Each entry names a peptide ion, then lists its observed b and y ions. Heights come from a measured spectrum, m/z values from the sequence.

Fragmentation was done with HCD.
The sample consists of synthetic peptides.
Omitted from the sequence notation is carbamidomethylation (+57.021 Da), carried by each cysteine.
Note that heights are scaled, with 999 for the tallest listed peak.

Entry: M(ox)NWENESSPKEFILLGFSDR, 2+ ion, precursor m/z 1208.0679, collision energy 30
(175.119 505) "y1"
(262.086 195) "b2"
(377.178 243) "y3"
(448.165 338) "b3"
(577.208 266) "b4"
(581.268 999) "y5"
(694.352 495) "y6"
(807.436 564) "y7"
(919.968 299) "y16^2"
(1063.499 362) "b18^2"
(1067.588 336) "y9"
(1077.529 251) "y18^2"
(1196.631 360) "y10"
(1421.779 868) "y12"
(1508.811 330) "y13"
(1595.843 550) "y14"
(1724.885 200) "y15"
(1838.928 294) "y16"

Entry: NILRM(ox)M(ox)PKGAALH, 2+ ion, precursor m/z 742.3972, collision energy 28
(156.077 999) "y1"
(228.134 71) "b2"
(269.161 215) "y2"
(340.198 92) "y3"
(341.218 18) "b3"
(411.235 30) "y4"
(468.257 120) "y5"
(497.319 36) "b4"
(508.773 18) "b8^2"
(572.292 21) "y10^2"
(572.802 37) "b10^2"
(608.320 88) "b11^2"
(628.834 47) "y11^2"
(664.862 348) "b12^2"
(693.404 86) "y7"
(791.390 127) "b6"
(1016.538 70) "b8"
(1073.559 29) "b9"
(1144.597 48) "b10"
(1215.634 77) "b11"
(1328.718 272) "b12"

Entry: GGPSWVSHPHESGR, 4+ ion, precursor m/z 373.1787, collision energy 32
(115.050 205) "b2"
(175.119 224) "y1"
(232.140 72) "y2"
(293.141 183) "y5^2"
(319.172 220) "y3"
(341.667 326) "y6^2"
(410.196 120) "y7^2"
(448.215 243) "y4"
(453.712 142) "y8^2"
(503.247 254) "y9^2"
(585.274 219) "y5"
(586.268 21) "b11^2"
(596.286 34) "y10^2"
(639.802 75) "y11^2"
(682.327 999) "y6"
(819.386 78) "y7"
(906.418 108) "y8"
(1005.486 21) "y9"

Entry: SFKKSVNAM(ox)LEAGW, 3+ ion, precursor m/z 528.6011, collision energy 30
(205.097 999) "y1"
(235.108 121) "b2"
(262.119 788) "y2"
(333.156 68) "y3"
(363.203 16) "b3"
(431.743 29) "b8^2"
(505.260 203) "b9^2"
(561.802 194) "b10^2"
(578.330 15) "b5"
(626.324 232) "b11^2"
(661.842 124) "b12^2"
(677.398 26) "b6"
(690.353 136) "b13^2"
(791.441 25) "b7"
(862.478 37) "b8"
(1009.514 45) "b9"
(1122.598 10) "b10"
(1251.640 6) "b11"

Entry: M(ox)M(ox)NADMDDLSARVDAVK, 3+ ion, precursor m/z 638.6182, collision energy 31
(147.113 531) "y1"
(246.181 128) "y2"
(295.078 343) "b2"
(317.218 252) "y3"
(409.121 94) "b3"
(423.246 100) "y8^2"
(432.245 22) "y4"
(479.788 414) "y9^2"
(480.158 92) "b4"
(531.314 21) "y5"
(537.301 290) "y10^2"
(594.815 347) "y11^2"
(595.185 78) "b5"
(660.335 494) "y12^2"
(717.848 745) "y13^2"
(753.367 752) "y14^2"
(799.318 71) "b14^2"
(810.388 999) "y15^2"
(834.837 75) "b15^2"
(845.484 164) "y8"
(883.906 72) "y16^2"
(956.279 32) "b8"
(958.568 75) "y9"
(1073.595 32) "y10"
(1188.622 37) "y11"

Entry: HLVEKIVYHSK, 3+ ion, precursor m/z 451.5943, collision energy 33
(147.113 288) "y1"
(234.145 246) "y2"
(240.134 198) "b4^2"
(251.150 918) "b2"
(267.637 28) "y4^2"
(304.182 41) "b5^2"
(317.171 87) "y5^2"
(350.219 373) "b3"
(360.724 315) "b6^2"
(371.204 368) "y3"
(373.713 98) "y6^2"
(410.258 90) "b7^2"
(437.761 66) "y7^2"
(479.261 506) "b4"
(502.282 35) "y8^2"
(534.267 701) "y4"
(551.816 92) "y9^2"
(560.319 102) "b9^2"
(603.835 45) "b10^2"
(607.356 406) "b5"
(608.358 246) "y10^2"
(633.336 999) "y5"
(746.420 268) "y6"
(874.515 43) "y7"
(982.572 33) "b8"
(1003.557 36) "y8"

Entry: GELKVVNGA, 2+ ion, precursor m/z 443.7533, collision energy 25
(147.076 759) "y2"
(187.071 999) "b2"
(261.119 298) "y3"
(300.155 162) "b3"
(350.721 41) "y7^2"
(360.188 51) "y4"
(370.719 50) "b7^2"
(399.229 139) "b8^2"
(428.250 130) "b4"
(459.256 53) "y5"
(527.319 456) "b5"
(587.351 478) "y6"
(626.387 750) "b6"
(700.435 847) "y7"
(740.430 414) "b7"
(797.452 233) "b8"

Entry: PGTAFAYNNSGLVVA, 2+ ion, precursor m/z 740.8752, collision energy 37
(155.081 244) "b2"
(189.123 999) "y2"
(256.129 433) "b3"
(327.166 467) "b4"
(474.235 463) "b5"
(545.272 677) "b6"
(773.415 95) "y8"
(822.378 320) "b8"
(1080.474 307) "b11"
(1193.559 172) "b12"

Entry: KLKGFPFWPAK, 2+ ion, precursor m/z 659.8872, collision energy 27
(147.113 214) "y1"
(218.150 76) "y2"
(242.186 223) "b2"
(315.203 999) "y3"
(370.281 177) "b3"
(427.303 27) "b4"
(501.282 160) "y4"
(502.789 70) "b8^2"
(539.298 619) "y9^2"
(551.316 145) "b9^2"
(574.371 238) "b5"
(586.834 120) "b10^2"
(595.840 256) "y10^2"
(648.350 28) "y5"
(671.424 27) "b6"
(745.403 516) "y6"
(818.492 97) "b7"
(892.472 138) "y7"
(949.493 699) "y8"
(1004.572 855) "b8"
(1077.588 620) "y9"
(1101.624 21) "b9"
(1172.661 171) "b10"
(1190.672 354) "y10"

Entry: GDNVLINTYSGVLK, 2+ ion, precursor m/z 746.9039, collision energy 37
(147.113 318) "y1"
(173.056 290) "b2"
(260.197 327) "y2"
(287.099 999) "b3"
(386.167 366) "b4"
(416.287 276) "y4"
(499.251 135) "b5"
(503.319 426) "y5"
(666.382 153) "y6"
(767.430 205) "y7"
(881.473 451) "y8"
(994.557 280) "y9"
(1107.641 315) "y10"

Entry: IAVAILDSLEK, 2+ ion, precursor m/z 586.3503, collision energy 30
(147.113 85) "y1"
(185.128 999) "b2"
(276.155 54) "y2"
(284.197 429) "b3"
(355.234 306) "b4"
(389.239 37) "y3"
(409.237 35) "y7^2"
(468.318 76) "b5"
(476.271 138) "y4"
(494.290 57) "y9^2"
(591.298 275) "y5"
(704.383 627) "y6"
(817.467 669) "y7"
(888.504 963) "y8"
(987.572 630) "y9"
(1058.609 298) "y10"

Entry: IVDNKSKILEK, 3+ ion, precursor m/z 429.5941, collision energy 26
(147.113 74) "y1"
(213.160 99) "b2"
(251.665 6) "y4^2"
(276.155 35) "y2"
(315.713 1) "y5^2"
(328.187 11) "b3"
(359.229 6) "y6^2"
(389.239 40) "y3"
(393.229 3) "b7^2"
(423.276 23) "y7^2"
(449.771 4) "b8^2"
(480.298 213) "y8^2"
(502.324 35) "y4"
(506.314 3) "b9^2"
(537.811 963) "y9^2"
(570.325 6) "b5"
(570.835 6) "b10^2"
(587.346 999) "y10^2"
(630.419 19) "y5"
(657.357 3) "b6"
(717.451 84) "y6"
(785.452 14) "b7"
(845.545 20) "y7"
(898.536 12) "b8"
(959.588 7) "y8"
(1074.615 4) "y9"

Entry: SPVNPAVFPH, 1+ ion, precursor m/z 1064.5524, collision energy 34
(156.077 718) "y1"
(185.092 98) "b2"
(253.130 999) "y2"
(284.160 215) "b3"
(398.203 674) "b4"
(400.198 258) "y3"
(495.256 128) "b5"
(499.266 83) "y4"
(566.293 456) "b6"
(665.362 347) "b7"
(667.356 229) "y6"
(781.399 30) "y7"
(812.430 87) "b8"

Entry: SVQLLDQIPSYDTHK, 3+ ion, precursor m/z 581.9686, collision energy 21
(147.113 12) "y1"
(187.108 331) "b2"
(284.172 4) "y2"
(315.166 205) "b3"
(385.219 14) "y3"
(424.201 498) "y7^2"
(428.250 106) "b4"
(480.743 37) "y8^2"
(500.246 12) "y4"
(541.334 66) "b5"
(544.772 32) "y9^2"
(602.286 203) "y10^2"
(656.361 35) "b6"
(658.828 318) "y11^2"
(663.310 13) "y5"
(715.370 481) "y12^2"
(750.342 35) "y6"
(779.399 999) "y13^2"
(784.420 187) "b7"
(828.933 6) "y14^2"
(847.394 678) "y7"
(897.504 50) "b8"
(960.479 28) "y8"
(1088.537 12) "y9"
(1203.564 12) "y10"
(1316.648 8) "y11"